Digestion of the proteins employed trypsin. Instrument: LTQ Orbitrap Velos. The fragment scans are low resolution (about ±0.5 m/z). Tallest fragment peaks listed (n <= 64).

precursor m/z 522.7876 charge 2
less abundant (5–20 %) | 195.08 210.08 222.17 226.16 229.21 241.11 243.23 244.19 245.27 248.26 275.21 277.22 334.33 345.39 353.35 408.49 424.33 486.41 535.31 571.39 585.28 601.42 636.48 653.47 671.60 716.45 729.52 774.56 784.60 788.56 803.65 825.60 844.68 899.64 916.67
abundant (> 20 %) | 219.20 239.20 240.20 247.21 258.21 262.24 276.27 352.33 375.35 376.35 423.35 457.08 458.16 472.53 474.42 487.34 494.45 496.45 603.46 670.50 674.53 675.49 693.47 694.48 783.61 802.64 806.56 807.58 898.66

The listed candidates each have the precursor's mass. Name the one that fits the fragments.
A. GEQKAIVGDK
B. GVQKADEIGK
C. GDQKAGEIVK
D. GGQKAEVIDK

D, i.e. GGQKAEVIDK. b and y ions with a match: 4 for A, 2 for B, 2 for C and 12 for D.

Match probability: 99%
Assigned peaks: b3-NH3 at 226.16; b3 at 243.23; y2 at 262.24; y3 at 375.35; y4 at 474.42; y9 2+ at 494.45; b6 at 571.39; y5 at 603.46; b7-NH3 at 653.47; b7 at 670.50; b7 isotope at 671.60; y6 at 674.53; y6 isotope at 675.49; b8 at 783.61; y7 at 802.64; y7 isotope at 803.65; b9 at 898.66; b9 isotope at 899.64